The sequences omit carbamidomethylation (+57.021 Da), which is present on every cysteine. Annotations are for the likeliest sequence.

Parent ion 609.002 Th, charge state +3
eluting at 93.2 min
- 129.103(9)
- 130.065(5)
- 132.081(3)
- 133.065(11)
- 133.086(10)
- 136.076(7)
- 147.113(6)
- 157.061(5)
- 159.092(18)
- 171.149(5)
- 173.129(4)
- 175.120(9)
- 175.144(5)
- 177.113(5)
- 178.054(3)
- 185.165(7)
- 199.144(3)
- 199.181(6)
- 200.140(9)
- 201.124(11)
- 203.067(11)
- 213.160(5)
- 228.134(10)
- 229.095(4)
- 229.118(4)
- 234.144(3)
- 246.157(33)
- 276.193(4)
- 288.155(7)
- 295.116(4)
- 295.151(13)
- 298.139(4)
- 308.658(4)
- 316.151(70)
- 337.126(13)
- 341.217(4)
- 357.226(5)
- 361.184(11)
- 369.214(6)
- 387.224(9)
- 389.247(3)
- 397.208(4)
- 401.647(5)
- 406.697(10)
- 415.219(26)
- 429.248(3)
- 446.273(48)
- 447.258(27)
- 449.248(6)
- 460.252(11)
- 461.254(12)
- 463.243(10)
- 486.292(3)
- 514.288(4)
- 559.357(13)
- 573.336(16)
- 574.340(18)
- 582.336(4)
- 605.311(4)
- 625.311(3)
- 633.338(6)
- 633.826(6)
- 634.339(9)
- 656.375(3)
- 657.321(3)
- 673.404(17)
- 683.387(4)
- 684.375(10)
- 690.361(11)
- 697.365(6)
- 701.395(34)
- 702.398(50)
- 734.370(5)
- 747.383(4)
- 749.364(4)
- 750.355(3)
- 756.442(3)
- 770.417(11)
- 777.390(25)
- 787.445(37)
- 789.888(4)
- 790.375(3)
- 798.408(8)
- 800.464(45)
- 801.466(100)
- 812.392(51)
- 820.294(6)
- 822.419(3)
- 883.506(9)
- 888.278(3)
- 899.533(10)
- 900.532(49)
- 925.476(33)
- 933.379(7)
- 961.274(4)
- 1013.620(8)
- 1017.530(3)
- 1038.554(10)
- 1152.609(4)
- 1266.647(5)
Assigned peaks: y1 +R (175.120) | y3 +TL (389.247) | y4 +G (446.273) | y5 +I (559.357) | y6 +N (673.404) | y7 +N (787.445) | y8 +L (900.532) | y9 +I (1013.620) | b3 +SRL (357.226) | b5 +PQ (582.336) | b6 +D (697.365) | b7 +D (812.392) | b7^2 (406.697) | b8 +I (925.476) | b8^2 (463.243) | b9 +L (1038.554) | b10 +N (1152.609) | b11 +N (1266.647) | b11^2 (633.826) | b12^2 +I (690.361) | y4-17 (429.248) | y6-17 (656.375) | y7-17 (770.417) | y8-17 (883.506) | b11-17^2 (625.311) | int ILN (341.217)
Ranking:
1) SRLPQDDILNNIGTLR [confident]
Mods: none
Formula: C77H133N25O26
Calculated monoisotopic mass: 1823.9854 Da
Bond coverage: 11 of 15
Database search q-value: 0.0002
Protein match: Nucleolar pre-ribosomal-associated protein 1 (URB1, P34241)
Protein positions: 1695-1710
Species: Saccharomyces cerevisiae
Neutral mass: 1823.984 Da

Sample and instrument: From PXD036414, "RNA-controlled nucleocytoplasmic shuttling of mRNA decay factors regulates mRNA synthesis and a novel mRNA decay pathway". The sample was prepared from Saccharomyces cerevisiae. Conditions of this sample: treatment: anti-FLAG pull-down (bait Xrn1-FLAG); extract: SDS-PAGE in-gel tryptic digest. Enzyme: trypsin. Acquisition: HCD on Q Exactive.